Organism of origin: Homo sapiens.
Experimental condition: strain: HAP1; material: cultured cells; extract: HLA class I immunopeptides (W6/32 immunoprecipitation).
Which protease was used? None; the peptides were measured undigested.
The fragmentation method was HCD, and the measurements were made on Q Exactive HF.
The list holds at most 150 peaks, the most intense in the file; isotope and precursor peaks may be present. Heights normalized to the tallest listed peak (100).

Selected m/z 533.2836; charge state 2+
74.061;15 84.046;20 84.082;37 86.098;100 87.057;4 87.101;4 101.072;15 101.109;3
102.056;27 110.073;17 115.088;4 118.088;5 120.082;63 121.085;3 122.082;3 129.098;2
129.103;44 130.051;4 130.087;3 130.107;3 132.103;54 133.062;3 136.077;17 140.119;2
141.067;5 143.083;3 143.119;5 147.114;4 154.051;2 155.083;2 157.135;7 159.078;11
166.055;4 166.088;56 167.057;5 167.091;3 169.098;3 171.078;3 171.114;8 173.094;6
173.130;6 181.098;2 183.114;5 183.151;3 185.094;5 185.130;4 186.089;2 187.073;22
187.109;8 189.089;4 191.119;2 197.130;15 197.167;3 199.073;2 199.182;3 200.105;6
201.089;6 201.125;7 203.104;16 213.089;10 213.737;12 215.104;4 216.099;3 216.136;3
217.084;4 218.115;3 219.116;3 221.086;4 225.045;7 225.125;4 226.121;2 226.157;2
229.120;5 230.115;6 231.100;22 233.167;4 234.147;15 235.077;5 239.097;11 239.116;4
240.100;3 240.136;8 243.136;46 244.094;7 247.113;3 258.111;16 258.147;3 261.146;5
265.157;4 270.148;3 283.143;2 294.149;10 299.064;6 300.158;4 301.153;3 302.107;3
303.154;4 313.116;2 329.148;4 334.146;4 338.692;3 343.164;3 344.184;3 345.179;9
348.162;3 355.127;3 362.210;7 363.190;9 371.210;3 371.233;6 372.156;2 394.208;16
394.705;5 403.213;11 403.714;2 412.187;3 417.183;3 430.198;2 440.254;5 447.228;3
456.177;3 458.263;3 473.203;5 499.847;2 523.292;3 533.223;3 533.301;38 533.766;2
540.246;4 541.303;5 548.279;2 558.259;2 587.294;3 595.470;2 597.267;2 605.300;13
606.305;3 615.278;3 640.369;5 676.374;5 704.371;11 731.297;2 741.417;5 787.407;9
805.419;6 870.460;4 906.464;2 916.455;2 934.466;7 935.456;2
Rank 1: KELSM(+15.99)VTEL
Posterior probability: 0.99
PTMs: oxidation on M5
Chemical formula: C45H80N10O17S
Theoretical neutral mass: 1064.5424 Da
Precursor error: +9.6 ppm
Intensity explained: 39%
Bonds covered: 7 of 8
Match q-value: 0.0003
From protein: Golgin subfamily B member 1 (GOLGB1, Q14789)
Position in protein: 754-762
Neutral mass: 1064.553 Da
Order not fixed by the main ion series: K1-E2
Assignments:
132.103 y1
261.146 y2
258.147 b2
371.233 b3
458.263 b4
605.300 b5
303.154 b5²⁺
704.371 b6
805.419 b7
403.213 b7²⁺
934.466 b8
243.136 y2-H2O
344.184 y3-H2O
240.136 b2-H2O
440.254 b4-H2O
541.303 b5-CH4SO
587.294 b5-H2O
294.149 b5-H2O²⁺
640.369 b6-CH4SO
741.417 b7-CH4SO
787.407 b7-H2O
394.208 b7-H2O²⁺
870.460 b8-CH4SO
916.455 b8-H2O
101.109 a1
676.374 a6
906.464 a8
334.146 internal SM(+15.99)V
348.162 internal LSM(+15.99)
447.228 internal LSM(+15.99)V
74.061 imm(T)
84.046 imm(E-H2O)
84.082 imm(K-NH3)
86.098 imm(L/I)
102.056 imm(E)
87.101 imm(L/I)+i
394.705 b7-H2O²⁺+i
403.714 b7²⁺+i
606.305 b5+i
935.456 b8+i